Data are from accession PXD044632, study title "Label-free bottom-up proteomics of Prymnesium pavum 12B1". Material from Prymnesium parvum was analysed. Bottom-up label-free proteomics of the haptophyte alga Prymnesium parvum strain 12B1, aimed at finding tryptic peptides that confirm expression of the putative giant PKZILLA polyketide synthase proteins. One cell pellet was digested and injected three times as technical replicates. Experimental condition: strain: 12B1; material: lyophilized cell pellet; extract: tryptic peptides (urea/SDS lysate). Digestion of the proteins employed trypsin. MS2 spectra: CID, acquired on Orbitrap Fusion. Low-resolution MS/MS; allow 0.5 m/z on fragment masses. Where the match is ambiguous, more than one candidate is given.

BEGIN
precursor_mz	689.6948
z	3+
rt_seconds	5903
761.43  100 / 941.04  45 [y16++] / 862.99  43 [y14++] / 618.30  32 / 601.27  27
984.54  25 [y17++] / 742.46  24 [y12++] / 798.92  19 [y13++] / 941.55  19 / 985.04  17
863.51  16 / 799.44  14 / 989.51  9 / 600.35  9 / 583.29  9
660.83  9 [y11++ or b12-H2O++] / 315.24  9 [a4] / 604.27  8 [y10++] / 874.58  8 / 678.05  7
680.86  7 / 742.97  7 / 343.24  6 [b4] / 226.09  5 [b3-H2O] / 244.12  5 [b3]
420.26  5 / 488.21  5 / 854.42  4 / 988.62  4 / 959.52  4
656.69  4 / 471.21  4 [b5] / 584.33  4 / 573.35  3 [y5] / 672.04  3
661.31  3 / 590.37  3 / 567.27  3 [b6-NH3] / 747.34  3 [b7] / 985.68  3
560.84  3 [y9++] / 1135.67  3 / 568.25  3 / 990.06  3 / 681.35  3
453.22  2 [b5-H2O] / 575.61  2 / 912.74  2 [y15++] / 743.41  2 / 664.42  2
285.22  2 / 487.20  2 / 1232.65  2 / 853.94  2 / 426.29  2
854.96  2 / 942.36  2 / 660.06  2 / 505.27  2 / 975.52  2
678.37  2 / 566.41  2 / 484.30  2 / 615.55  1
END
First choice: VSGVQLYLSDFERPVTEK - near certain, 99%
PTMs: none | Chemical formula: C93H147N23O30 | Calculated monoisotopic mass: 2066.0684 Da | Error: -2.8 ppm | Explained intensity: 37% | Backbone bonds with an ion: 10 of 17 | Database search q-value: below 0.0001 | Neutral mass: 2066.063 Da | Order taken from the database: D10-R13, P14-K18